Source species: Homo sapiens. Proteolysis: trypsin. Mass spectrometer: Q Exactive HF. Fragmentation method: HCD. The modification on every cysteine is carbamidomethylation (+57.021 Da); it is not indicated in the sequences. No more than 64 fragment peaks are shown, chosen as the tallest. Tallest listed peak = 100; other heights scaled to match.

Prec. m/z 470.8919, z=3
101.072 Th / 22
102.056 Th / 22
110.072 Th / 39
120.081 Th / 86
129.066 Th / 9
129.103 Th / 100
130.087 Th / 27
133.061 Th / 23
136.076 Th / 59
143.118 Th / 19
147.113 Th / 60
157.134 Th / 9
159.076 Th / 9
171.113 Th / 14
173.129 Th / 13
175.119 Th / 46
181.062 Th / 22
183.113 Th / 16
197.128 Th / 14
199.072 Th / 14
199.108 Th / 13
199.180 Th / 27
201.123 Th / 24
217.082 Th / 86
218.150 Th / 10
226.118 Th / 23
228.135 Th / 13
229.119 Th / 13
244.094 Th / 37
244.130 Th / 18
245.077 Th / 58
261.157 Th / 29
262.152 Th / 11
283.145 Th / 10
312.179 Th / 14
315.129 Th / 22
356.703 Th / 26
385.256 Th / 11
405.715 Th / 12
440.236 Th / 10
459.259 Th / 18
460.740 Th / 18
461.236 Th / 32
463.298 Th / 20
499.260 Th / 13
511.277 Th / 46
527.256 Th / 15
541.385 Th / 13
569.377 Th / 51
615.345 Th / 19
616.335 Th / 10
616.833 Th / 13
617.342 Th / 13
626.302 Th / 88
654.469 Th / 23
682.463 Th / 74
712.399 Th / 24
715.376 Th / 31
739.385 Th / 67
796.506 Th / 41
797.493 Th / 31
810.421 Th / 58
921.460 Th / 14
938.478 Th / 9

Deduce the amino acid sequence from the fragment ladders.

Since the precursor at m/z 470.8919 has charge 3+, its neutral mass is 1409.654 Da.

y series (read from the C-terminus; start 19.018, water plus a proton):
y1 175.119: +156.101 = R
y2 312.179: +137.060 = H
y3 440.236: +128.057 = Q
y4 511.277: +71.041 = A
y5 626.302: +115.025 = D
y6 739.385: +113.083 = L/I
y7 810.421: +71.036 = A
y8 938.478: +128.057 = Q
The whole peptide (MH+) lies 472.18 above the last y ion, matching a gap (residues unknown)

So far the sequence reads [472.18]QALDAQHR, with masses in place of the unread parts. L is written for L/I.

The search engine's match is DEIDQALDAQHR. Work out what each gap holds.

472.18 Da is DEID, whose residues add up to 472.181.
The peptide's calculated mass is 1409.654 Da.

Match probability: 99%
Fragment ions:
| m/z | ion |
|---|---|
| 101.072 | imm(Q) |
| 102.056 | imm(E) |
| 110.072 | imm(H) |
| 175.119 | y1 |
| 217.082 | a2 |
| 245.077 | b2 |
| 312.179 | y2 |
| 315.129 | internal DQA |
| 405.715 | y7²⁺ |
| 440.236 | y3 |
| 460.740 | y8-H2O²⁺ |
| 461.236 | y8-NH3²⁺ |
| 511.277 | y4 |
| 527.256 | y9²⁺ |
| 626.302 | y5 |
| 739.385 | y6 |
| 810.421 | y7 |
| 921.460 | y8-NH3 |
| 938.478 | y8 |